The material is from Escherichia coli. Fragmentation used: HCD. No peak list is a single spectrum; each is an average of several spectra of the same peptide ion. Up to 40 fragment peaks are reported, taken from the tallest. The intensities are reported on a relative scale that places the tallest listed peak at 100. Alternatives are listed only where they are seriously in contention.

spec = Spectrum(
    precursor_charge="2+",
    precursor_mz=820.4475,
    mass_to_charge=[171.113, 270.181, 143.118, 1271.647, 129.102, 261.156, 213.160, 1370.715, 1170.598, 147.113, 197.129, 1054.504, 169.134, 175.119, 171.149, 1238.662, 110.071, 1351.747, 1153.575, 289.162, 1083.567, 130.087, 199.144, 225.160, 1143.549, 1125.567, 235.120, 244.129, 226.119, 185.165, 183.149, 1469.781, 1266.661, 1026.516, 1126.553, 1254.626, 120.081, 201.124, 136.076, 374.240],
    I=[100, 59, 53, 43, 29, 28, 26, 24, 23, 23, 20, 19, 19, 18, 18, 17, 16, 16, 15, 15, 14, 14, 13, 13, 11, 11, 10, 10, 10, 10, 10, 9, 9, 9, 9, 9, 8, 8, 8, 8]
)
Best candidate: AVVVTSGTTSEVLLNK with a sodium ion in place of a proton (+21.982 Da) (unlocalised), high
Interpreted peaks:
- y1, 147.113
- y2, 261.156
- y3, 374.240
- y10, 1083.567
- y11, 1170.598
- y12, 1271.647
- y13, 1370.715
- y14, 1469.781
- b2, 171.113
- b3, 270.181
- b11, 1054.504
- b12, 1153.575
- b13, 1266.661
- y1-H2O, 129.102
- y1-NH3, 130.087
- y2-NH3, 244.129
- y12-NH3, 1254.626
- a2, 143.118
- a11, 1026.516
- a12, 1125.567
- a13, 1238.662
- VV-CO internal, 171.149
- VL-CO internal, 185.165
- VV internal, 199.144
- VT internal, 201.124
- VL internal, 213.160
- a12 13C, 1126.553